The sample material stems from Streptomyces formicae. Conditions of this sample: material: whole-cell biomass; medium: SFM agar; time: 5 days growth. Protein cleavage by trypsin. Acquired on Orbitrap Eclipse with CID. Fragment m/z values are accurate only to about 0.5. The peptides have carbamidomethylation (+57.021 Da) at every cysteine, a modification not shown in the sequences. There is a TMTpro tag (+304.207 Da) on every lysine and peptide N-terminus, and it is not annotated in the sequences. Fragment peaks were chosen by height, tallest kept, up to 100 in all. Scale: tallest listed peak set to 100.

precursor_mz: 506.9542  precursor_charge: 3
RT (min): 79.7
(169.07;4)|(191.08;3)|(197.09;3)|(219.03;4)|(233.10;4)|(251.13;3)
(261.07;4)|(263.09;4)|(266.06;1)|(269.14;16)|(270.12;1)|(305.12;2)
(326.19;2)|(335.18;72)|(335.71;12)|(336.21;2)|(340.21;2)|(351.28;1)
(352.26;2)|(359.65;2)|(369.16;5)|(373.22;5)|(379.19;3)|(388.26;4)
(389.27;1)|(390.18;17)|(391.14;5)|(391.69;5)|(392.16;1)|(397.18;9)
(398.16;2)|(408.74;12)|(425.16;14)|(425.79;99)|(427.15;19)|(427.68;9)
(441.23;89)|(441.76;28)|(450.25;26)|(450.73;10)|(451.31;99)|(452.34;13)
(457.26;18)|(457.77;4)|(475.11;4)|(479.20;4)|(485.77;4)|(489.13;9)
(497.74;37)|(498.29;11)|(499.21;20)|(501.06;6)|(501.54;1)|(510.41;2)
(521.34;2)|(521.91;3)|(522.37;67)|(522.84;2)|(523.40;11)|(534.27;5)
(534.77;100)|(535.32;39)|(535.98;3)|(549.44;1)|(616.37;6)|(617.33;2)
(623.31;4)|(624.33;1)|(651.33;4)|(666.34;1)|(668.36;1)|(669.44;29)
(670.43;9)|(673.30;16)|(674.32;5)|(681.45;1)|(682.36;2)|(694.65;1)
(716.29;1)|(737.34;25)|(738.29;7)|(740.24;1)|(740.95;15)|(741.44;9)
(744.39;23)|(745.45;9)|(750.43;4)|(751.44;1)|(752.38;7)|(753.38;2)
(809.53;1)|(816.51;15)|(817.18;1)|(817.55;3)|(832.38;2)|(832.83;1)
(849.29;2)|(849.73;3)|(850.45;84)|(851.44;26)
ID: DMDAIFAK, 99%
Elemental formula: C56[13C]14H113N11[15N]4O19S | Mass error: -0.1 ppm | Share of listed intensity explained: 52% | Protein match: Sugar ABC transporter, sugar-binding protein (KY5_1999c, A0A291Q6B2) | Residues: 424-431 | Taxon: Streptomyces formicae | Measured neutral mass: 1517.841 Da
Explained peaks: 335.18 -> y3++, 369.16 -> b4++, 391.69 -> y4++, 425.79 -> b5++, 427.15 -> y5++, 451.31 -> y1, 452.34 -> y1 isotope, 499.21 -> b6++, 522.37 -> y2, 534.77 -> b7++, 669.44 -> y3, 670.43 -> y3 isotope, 737.34 -> b4, 738.29 -> b4 isotope, 850.45 -> b5, 851.44 -> b5 isotope